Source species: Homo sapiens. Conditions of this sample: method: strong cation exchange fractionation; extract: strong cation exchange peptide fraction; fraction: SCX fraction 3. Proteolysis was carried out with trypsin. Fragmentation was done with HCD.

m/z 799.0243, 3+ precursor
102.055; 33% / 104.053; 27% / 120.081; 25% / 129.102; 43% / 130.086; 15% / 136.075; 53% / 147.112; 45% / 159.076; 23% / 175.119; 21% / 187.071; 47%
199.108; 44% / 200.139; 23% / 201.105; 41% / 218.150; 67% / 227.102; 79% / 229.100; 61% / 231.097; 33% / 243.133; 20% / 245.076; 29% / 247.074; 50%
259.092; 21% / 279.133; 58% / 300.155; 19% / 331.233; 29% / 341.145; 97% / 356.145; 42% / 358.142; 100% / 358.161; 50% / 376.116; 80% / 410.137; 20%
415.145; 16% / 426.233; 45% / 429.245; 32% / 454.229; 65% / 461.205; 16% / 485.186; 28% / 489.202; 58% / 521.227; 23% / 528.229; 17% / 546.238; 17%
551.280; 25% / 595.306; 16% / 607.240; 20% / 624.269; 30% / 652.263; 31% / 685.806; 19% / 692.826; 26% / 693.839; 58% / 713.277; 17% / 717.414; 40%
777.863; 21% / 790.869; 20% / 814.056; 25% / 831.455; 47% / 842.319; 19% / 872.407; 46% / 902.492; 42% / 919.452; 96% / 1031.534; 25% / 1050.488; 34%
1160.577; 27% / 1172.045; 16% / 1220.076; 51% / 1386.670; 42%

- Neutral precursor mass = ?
  The neutral mass is 2394.051 Da, from (m/z − 1.00728) × 3.

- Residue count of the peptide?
  It has 21 residues.

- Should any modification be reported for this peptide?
  Negative.

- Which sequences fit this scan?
  MDELYPMEPEEEANGSEILAK (confidence 99%)

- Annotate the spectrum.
  y1 at 147.112 | y2 at 218.150 | y3 at 331.233 | y7 at 717.414 | y8 at 831.455 | y9 at 902.492 | y10 at 1031.534 | y11 at 1160.577 | y13 at 1386.670 | y13++ at 693.839 | y16++ at 872.407 | b2 at 247.074 | b3 at 376.116 | b4 at 489.202 | b5 at 652.263 | y1-H2O at 129.102 | y1-NH3 at 130.086 | y2-H2O at 200.139 | a4 at 461.205 | a5 at 624.269 | int(EPE) at 356.145 | int(PME) at 358.142 | int(DEL) at 358.161 | int(EPEE) at 485.186 | int(PMEPEE) at 713.277 | Imm-E at 102.055 | Imm-M at 104.053 | Imm-Y at 136.075

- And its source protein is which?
  Proenkephalin-A (PENK, P01210), residues 114 to 134.

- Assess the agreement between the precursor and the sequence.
  The m/z calculates to 799.0275, so the error is -4.0 ppm.

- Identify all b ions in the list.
  b2, b3, b4 and b5.

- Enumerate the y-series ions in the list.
  y1, y2, y3, y7, y8, y9, y10, y11, y13 and y16.